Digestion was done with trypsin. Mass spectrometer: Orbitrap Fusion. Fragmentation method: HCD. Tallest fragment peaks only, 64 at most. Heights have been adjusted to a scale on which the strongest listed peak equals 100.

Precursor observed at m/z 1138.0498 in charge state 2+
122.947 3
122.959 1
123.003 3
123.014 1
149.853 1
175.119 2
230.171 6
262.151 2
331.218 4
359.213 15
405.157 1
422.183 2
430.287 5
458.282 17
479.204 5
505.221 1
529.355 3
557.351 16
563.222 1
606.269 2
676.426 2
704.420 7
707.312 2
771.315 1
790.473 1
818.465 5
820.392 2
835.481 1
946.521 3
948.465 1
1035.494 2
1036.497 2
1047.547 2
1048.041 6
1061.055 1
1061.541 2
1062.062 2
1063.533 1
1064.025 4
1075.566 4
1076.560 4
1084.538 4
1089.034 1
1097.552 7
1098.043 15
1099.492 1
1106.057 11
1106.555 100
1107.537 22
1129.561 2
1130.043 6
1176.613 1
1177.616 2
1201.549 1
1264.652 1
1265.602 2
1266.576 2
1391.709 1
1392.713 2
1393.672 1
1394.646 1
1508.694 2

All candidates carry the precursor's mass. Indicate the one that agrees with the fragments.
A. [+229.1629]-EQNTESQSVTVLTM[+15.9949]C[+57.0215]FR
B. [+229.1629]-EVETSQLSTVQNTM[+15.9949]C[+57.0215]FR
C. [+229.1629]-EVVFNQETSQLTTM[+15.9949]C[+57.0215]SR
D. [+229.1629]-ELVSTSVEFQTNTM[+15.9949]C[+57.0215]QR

C fits best. A count of matched b and y ions gives 2 for A, 3 for B, 14 for C and 2 for D.

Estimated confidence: firm
Assigned peaks: b2 (458.282), b3 (557.351), b1 (359.213), prec-CH4SO++ (1106.057), b4 (704.420), whole tag (230.171), a2 (430.287), b5 (818.465), b7 M+1 (1076.560), a1 (331.218), b7 (1075.566), b6 (946.521), a3 (529.355), y9-CH4SO M+1 (1036.497), y1 (175.119), y6-CH4SO (707.312), a4 (676.426), y9-CH4SO (1035.494), y3 (422.183), y5-CH4SO (606.269), y2 (262.151), b10 M+1 (1392.713), b8 (1176.613), y6 (771.315), y4-CH4SO (505.221), y3-NH3 (405.157), y8-CH4SO (948.465), b10 (1391.709), y9 (1099.492), a5 (790.473)